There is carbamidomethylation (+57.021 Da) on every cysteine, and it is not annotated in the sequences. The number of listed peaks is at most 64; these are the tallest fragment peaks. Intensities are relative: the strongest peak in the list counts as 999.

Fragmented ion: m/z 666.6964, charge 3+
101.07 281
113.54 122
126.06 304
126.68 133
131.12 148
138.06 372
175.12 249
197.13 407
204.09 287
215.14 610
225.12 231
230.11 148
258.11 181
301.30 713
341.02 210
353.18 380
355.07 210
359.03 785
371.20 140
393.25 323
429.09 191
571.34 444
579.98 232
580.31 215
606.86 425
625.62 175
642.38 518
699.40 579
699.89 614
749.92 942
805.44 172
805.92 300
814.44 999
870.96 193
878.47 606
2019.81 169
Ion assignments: y1 +R 175.12 | y6 2+ 393.25 | y9 2+ +LQD 571.34 | y10 2+ +A 606.86 | y11 2+ +A 642.38 | y12 2+ +N 699.40 | y13 2+ +T 749.92 | y14 2+ +E 814.44 | y15 2+ +Q 878.47 | y14-H2O 2+ 805.44 | y14-NH3 2+ 805.92 | b2-H2O 225.12 | b3-H2O 353.18 | a2 215.14 | QE-CO internal 230.11 | QE internal 258.11 | imm. Q 101.07 | y12 2+ isotope 699.89
Match: ELQETNAALQDVRELLR, confident, 99%
PTMs: none; Formula: C84H144N26O30; Calculated monoisotopic mass: 1997.0542 Da; Explained intensity: 62%; Protein's organism: Homo sapiens; Observed mass: 1997.067 Da; Order taken from the database: E1-L2, L9-D11, V12-L16

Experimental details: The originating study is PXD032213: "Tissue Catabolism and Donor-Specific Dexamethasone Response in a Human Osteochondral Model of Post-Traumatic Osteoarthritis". Organism of origin: Homo sapiens. The digestion used trypsin. The measurements used Q Exactive HF-X as the mass spectrometer and HCD for fragmentation.